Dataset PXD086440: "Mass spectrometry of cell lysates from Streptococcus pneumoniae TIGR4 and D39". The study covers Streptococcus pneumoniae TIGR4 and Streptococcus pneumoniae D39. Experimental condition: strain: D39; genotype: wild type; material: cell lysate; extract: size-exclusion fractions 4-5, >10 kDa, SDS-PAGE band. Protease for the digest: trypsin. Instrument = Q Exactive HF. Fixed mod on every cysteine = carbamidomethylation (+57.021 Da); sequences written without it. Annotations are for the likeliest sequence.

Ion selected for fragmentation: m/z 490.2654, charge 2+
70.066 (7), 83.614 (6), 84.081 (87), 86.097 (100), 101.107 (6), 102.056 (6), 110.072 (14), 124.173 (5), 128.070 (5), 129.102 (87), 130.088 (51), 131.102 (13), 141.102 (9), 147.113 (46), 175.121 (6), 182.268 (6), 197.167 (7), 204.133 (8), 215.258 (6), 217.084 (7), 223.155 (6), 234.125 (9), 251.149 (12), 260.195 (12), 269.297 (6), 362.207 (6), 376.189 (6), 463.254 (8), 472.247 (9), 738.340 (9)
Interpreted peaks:
147.11 → y1
204.13 → y2
362.21 → y4
463.25 → y5
738.34 → y8
129.10 → y1-H2O
130.09 → y1-NH3
101.11 → a1
84.08 → K-NH3 immonium
86.10 → L/I immonium
Proposed sequence: KLSGMTGTGK (90%); or KISGMTGTGK (10%)
The sequence fits with Ile and with Leu.
Mods: none | Chemical formula: C40H74N12O14S | Calculated monoisotopic mass: 978.5168 Da | Error: -0.6 ppm | Protein match: Protein translocase subunit SecA (secA, Q04J70) | Organism: Streptococcus pneumoniae | Observed mass: 978.516 Da | Residues whose order the peaks leave open: K1-L2, S3-M5, G7-T8